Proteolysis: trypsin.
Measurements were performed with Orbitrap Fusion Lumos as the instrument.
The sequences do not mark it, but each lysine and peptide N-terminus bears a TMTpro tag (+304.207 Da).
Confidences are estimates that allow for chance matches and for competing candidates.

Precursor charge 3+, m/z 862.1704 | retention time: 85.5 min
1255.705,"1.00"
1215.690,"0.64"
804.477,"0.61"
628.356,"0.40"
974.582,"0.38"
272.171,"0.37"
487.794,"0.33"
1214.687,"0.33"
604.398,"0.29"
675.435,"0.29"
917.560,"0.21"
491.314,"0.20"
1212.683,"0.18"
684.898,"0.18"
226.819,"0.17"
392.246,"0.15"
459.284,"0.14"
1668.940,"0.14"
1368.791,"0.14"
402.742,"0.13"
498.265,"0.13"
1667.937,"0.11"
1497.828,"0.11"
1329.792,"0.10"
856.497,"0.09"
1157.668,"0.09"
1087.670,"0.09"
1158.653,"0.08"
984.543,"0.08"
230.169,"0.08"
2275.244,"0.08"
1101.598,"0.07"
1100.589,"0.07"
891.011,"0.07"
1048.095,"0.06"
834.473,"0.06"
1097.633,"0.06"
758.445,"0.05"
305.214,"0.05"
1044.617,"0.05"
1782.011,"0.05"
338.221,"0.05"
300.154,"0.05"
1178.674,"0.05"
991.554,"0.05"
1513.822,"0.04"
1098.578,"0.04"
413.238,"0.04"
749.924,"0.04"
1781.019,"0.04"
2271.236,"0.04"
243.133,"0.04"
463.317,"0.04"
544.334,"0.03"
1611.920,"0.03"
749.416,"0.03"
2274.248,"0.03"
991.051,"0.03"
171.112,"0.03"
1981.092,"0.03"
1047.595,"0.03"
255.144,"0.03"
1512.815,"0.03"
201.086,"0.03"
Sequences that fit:
1. SVLAELGLELPGGNKPEPR 0.99
Modified residues: only the fixed ones | Formula: C103[13C]14H196N26[15N]4O34 | Mass error: +0.5 ppm | Share of listed intensity explained: 68% | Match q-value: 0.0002 | Precursor neutral mass: 2583.489 Da | Order taken from the database: N14-K15, P16-E17, P18-R19
Peak annotations: internal LG = 171.11, internal AE = 201.09, internal EL = 243.13, y2-NH3 = 255.14, y2 = 272.17, internal ELG = 300.15, intact tag = 305.21, b1 = 392.25, internal VLAE = 413.24, a2 = 463.32, b2 = 491.31, y4 = 498.27, b3 = 604.40, y9(2+) = 628.36, b4 = 675.44, y10(2+) = 684.90, y11(2+) = 749.42, y11(2+) 13C = 749.92, internal PGGNK = 758.45, b5 = 804.48, y13(2+) = 834.47, precursor-NH3(3+) = 856.50, y14(2+) = 891.01, b6 = 917.56, b7 = 974.58, y16(2+) = 991.05, y16(2+) 13C = 991.55, y6 = 1044.62, y17(2+) = 1047.60, y17(2+) 13C = 1048.10, b8 = 1087.67, y8 = 1158.65, y9 = 1255.71, b10 = 1329.79, y10 = 1368.79, y11 = 1497.83, y13 = 1667.94, y13 13C = 1668.94, y14 = 1781.02, y14 13C = 1782.01, y16 = 1981.09